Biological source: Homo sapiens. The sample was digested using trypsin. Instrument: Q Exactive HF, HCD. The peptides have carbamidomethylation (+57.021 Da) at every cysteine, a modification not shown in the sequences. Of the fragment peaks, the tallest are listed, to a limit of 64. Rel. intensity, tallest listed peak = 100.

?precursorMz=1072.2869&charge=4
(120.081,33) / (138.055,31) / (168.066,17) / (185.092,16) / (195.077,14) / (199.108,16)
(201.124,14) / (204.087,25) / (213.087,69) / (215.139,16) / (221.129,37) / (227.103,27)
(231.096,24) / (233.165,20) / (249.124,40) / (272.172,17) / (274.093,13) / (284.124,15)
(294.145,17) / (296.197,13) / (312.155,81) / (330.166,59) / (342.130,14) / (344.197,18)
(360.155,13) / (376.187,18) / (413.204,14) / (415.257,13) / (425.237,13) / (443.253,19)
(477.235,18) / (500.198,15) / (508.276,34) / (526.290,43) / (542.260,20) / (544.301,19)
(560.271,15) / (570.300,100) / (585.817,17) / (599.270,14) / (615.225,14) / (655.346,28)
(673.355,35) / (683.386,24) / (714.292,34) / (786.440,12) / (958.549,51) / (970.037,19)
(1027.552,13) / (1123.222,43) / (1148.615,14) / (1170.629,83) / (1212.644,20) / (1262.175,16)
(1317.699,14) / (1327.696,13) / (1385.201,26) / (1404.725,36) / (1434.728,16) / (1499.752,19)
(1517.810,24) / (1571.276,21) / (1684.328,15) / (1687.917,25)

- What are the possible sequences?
  ETVLTFIDPEGSEVDMVEEIDHIGIISFPDFKIPSNPR (prob. 99%)

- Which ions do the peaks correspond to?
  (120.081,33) imm. F / (138.055,31) unknown / (168.066,17) unknown / (185.092,16) internal PS / (195.077,14) unknown / (199.108,16) internal PE-CO
(201.124,14) internal TV / (204.087,25) unknown / (213.087,69) b2-H2O / (215.139,16) internal LT / (221.129,37) internal TF-CO / (227.103,27) internal PE
(231.096,24) b2 / (233.165,20) unknown / (249.124,40) internal TF / (272.172,17) y2 / (274.093,13) unknown / (284.124,15) internal PEG
(294.145,17) unknown / (296.197,13) unknown / (312.155,81) b3-H2O / (330.166,59) b3 / (342.130,14) internal DPE / (344.197,18) unknown
(360.155,13) internal FPD / (376.187,18) internal FID / (413.204,14) unknown / (415.257,13) a4 / (425.237,13) b4-H2O / (443.253,19) b4
(477.235,18) internal TFID / (500.198,15) internal PEGSE / (508.276,34) unknown / (526.290,43) b5-H2O / (542.260,20) unknown / (544.301,19) b5
(560.271,15) unknown / (570.300,100) y5 / (585.817,17) y10++ / (599.270,14) internal PEGSEV / (615.225,14) unknown / (655.346,28) unknown
(673.355,35) b6-H2O / (683.386,24) y6 / (714.292,34) unknown / (786.440,12) b7-H2O / (958.549,51) y8 / (970.037,19) unknown
(1027.552,13) unknown / (1123.222,43) y30+++ / (1148.615,14) unknown / (1170.629,83) y10 / (1212.644,20) y21++ / (1262.175,16) y22++
(1317.699,14) y11 / (1327.696,13) y23++ / (1385.201,26) y24++ / (1404.725,36) y12 / (1434.728,16) y25++ / (1499.752,19) unknown
(1517.810,24) y13 / (1571.276,21) y28++ / (1684.328,15) y30++ / (1687.917,25) y15

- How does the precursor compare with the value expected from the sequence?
  The calculated m/z is 1072.2858, so the error is +1.0 ppm.

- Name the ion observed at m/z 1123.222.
  For m/z 1123.222, the assignment is y30+++: the last 30 residues (PEGSEVDMVEEIDHIGIISFPDFKIPSNPR), charge 3+.

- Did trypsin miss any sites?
  The count is 1, after K32.

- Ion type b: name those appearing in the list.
  b2, b3, b4 and b5.